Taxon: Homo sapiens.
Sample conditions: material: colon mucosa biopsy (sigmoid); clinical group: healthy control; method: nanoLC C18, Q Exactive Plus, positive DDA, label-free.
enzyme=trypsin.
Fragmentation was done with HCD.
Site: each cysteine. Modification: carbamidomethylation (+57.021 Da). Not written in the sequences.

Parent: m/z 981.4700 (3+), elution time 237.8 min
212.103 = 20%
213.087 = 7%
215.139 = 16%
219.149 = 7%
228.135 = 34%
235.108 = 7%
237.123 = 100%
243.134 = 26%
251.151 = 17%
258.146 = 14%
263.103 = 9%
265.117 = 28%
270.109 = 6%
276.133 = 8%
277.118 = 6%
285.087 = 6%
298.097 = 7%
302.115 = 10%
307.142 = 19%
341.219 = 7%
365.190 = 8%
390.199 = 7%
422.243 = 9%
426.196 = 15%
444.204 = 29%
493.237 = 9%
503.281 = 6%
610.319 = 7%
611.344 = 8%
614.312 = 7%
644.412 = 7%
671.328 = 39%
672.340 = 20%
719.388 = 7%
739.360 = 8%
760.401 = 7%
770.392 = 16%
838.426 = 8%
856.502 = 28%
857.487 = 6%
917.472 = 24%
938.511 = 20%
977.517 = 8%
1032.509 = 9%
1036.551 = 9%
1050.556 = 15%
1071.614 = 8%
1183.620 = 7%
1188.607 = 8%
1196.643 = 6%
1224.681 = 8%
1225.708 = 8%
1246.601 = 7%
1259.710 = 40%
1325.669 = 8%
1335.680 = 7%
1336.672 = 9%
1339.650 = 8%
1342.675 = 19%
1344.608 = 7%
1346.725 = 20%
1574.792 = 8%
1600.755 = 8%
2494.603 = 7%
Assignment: TYWDFEFPRPFLPNVDFVGGLHCK selected as M+1
Probability: 0.65
Could also be: TYWDFEFPRPFLPN[+0.9840]VDFVGGLHCK 0.25
Peak assignments under the best match: 307.142 [y2] | 444.204 [y3] | 614.312 [y5] | 671.328 [y6] | 770.392 [y7] | 917.472 [y8] | 1032.509 [y9] | 1342.675 [y12] | 1050.556 [y18^2] | 1188.607 [y20^2] | 265.117 [b2] | 426.196 [y3-H2O] | 237.123 [a2] | 228.135 [int(GGL)] | 672.340 [int(PNVDFV)]